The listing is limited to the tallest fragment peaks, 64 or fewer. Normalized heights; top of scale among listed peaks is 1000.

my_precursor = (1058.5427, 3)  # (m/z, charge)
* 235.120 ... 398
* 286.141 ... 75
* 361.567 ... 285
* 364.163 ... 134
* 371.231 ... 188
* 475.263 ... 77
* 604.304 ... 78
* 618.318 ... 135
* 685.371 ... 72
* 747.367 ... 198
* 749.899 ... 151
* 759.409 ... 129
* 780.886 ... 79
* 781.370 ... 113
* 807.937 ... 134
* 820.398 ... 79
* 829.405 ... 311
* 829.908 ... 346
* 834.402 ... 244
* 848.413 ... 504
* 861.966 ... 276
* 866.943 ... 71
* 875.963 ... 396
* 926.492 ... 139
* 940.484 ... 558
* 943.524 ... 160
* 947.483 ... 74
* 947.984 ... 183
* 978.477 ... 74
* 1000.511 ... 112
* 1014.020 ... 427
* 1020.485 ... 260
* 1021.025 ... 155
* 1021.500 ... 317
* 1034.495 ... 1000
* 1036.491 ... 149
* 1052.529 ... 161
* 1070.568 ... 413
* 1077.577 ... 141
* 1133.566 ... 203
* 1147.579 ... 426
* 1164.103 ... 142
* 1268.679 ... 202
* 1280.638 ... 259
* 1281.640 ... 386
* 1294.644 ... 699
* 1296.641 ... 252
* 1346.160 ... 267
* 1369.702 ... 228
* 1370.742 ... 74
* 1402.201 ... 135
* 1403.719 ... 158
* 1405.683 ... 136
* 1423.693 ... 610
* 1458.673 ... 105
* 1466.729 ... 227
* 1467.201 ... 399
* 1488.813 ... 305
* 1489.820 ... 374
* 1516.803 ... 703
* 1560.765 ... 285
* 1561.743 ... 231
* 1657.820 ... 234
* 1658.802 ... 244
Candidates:
1. IKELESSRPVETFPHEFLWTE(me)EVNSR 0.45
2. IKELESSRPVETFPHEFLWTEE(me)VNSR 0.45
The doubt is over which residue is modified.
Protein match: PH domain-containing protein DDB_G0275795 (DDB_G0275795, Q1ZXL0) | Location: 568-593 | Neutral mass: 3172.606 Da
Annotated peaks for the leading candidate: 1034.495 (y8), 1516.803 (b13), 1294.644 (y10), 1423.693 (y11), 940.484 (b16²⁺), 848.413 (y7), 1014.020 (b17²⁺), 1147.579 (y9), 1070.568 (b18²⁺), 235.120 (int. PH), 875.963 (b15²⁺), 1489.820 (a13 M+1), 829.908 (y13²⁺ M+1), 829.405 (y13²⁺), 1488.813 (a13), 1560.765 (y12), 1657.820 (y13), 1466.729 (y24²⁺), 1268.679 (b11), 747.367 (y6), 371.231 (b3), 1052.529 (precursor-H2O³⁺), 943.524 (b8), 749.899 (b13-H2O²⁺), 926.492 (b8-NH3), 1405.683 (y11-H2O), 1402.201 (y23²⁺), 364.163 (int. PHE), 780.886 (y12²⁺), 820.398 (y13-H2O²⁺), 604.304 (y5), 475.263 (y4), 685.371 (b12²⁺)

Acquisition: Sample: Dictyostelium discoideum. Enzyme: trypsin. Spectra were acquired by HCD fragmentation; the instrument was Q Exactive.